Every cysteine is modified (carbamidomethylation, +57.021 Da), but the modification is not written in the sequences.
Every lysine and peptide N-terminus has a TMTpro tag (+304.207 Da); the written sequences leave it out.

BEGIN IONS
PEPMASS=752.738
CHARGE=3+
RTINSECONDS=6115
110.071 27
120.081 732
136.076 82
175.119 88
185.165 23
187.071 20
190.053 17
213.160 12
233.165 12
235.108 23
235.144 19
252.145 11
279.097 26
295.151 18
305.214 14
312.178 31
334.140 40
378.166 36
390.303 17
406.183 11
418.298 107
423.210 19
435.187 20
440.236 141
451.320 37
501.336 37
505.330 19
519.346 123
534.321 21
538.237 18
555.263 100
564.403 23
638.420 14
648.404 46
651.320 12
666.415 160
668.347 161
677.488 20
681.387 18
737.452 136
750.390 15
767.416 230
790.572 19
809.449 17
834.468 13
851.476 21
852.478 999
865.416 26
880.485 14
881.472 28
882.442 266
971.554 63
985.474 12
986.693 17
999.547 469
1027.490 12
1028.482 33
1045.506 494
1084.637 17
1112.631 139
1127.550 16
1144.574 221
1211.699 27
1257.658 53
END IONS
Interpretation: ITFADFLVYDVLDQHR [0.99]
Mods: only the fixed ones
Share of listed intensity explained: 94%
Annotated peaks: 110.071 -> imm H, 120.081 -> imm F, 136.076 -> imm Y, 175.119 -> y(1)+, 185.165 -> internal LV-CO, 187.071 -> internal AD, 213.160 -> internal LV, 279.097 -> internal YD, 295.151 -> y(2)-NH3+, 305.214 -> cleaved tag, 312.178 -> y(2)+, 334.140 -> internal FAD, 378.166 -> internal VYD, 390.303 -> a(1)+, 418.298 -> b(1)+, 423.210 -> y(3)-NH3+, 435.187 -> internal TFAD, 440.236 -> y(3)+, 501.336 -> b(2)-H2O+, 519.346 -> b(2)+, 538.237 -> y(4)-NH3+, 555.263 -> y(4)+, 638.420 -> a(3)+, 648.404 -> b(3)-H2O+, 651.320 -> y(5)-NH3+, 666.415 -> b(3)+, 668.347 -> y(5)+, 737.452 -> b(4)+, 750.390 -> y(6)-NH3+, 767.416 -> y(6)+, 834.468 -> b(5)-H2O+, 852.478 -> b(5)+, 865.416 -> y(7)-NH3+, 882.442 -> y(7)+, 971.554 -> a(6)+, 999.547 -> b(6)+, 1027.490 -> y(8)-H2O+, 1028.482 -> y(8)-NH3+, 1045.506 -> y(8)+, 1084.637 -> a(7)+, 1112.631 -> b(7)+, 1127.550 -> y(9)-NH3+, 1144.574 -> y(9)+, 1211.699 -> b(8)+, 1257.658 -> y(10)+

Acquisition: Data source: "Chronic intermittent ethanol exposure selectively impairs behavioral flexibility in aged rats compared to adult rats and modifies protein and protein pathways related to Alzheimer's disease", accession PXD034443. The sample comes from Rattus norvegicus. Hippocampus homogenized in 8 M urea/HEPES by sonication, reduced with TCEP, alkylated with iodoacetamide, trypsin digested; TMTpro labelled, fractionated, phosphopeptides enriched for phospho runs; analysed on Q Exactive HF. Recorded for this sample: material: hippocampus; time: aged (70 weeks old at start); tmt mix: ethanol gavage and water gavage rats; fraction: 12. Cleavage enzyme: trypsin. Acquired on Q Exactive HF.